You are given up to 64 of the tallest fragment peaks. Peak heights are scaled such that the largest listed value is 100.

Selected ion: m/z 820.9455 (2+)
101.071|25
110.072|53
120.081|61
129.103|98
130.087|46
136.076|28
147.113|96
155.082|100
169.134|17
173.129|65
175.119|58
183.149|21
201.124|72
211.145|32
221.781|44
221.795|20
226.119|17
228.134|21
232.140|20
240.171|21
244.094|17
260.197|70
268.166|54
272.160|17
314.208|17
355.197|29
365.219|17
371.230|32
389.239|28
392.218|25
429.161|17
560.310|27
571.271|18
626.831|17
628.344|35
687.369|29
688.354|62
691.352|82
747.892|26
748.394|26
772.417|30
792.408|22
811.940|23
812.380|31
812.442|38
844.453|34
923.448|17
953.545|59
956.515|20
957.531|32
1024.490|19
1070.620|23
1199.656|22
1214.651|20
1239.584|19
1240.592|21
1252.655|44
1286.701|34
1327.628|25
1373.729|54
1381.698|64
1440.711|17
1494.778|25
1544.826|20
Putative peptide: PGISSELLRPSDEIK
Estimated probability: 99%
Modified residues: none; Molecular formula: C71H121N19O25; Precursor error: -1.0 ppm; Matched intensity: 66%; Protein match: Neurobeachin-like protein 1 (NBEAL1, Q6ZS30); Position in protein: 1477-1491; Species: Homo sapiens; Stretches of unproven order: P10-D12
Ions assigned:
147.113 → y(1)
260.197 → y(2)
389.239 → y(3)
688.354 → y(6)
844.453 → y(7)
957.531 → y(8)
1070.620 → y(9)
1199.656 → y(10)
1286.701 → y(11)
1373.729 → y(12)
687.369 → y(12)²⁺
772.417 → y(14)²⁺
155.082 → b(2)
268.166 → b(3)
355.197 → b(4)
571.271 → b(6)
953.545 → b(9)
1252.655 → b(12)
626.831 → b(12)²⁺
1381.698 → b(13)
691.352 → b(13)²⁺
1494.778 → b(14)
747.892 → b(14)²⁺
129.103 → y(1)-H2O
130.087 → y(1)-NH3
371.230 → y(3)-H2O
560.310 → b(11)-H2O²⁺
240.171 → a(3)
811.940 → parent-H2O²⁺
173.129 → int(IS-CO)
201.124 → int(IS)
429.161 → int(PSDE)
748.394 → b(14)²⁺ isotope
812.442 → parent-H2O²⁺ isotope

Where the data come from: The biological material was derived from Homo sapiens. Sample details: material: kidney tissue; method: LC-MS/MS, Q Exactive HF. Proteins were digested with trypsin. For these spectra the fragmentation method was HCD.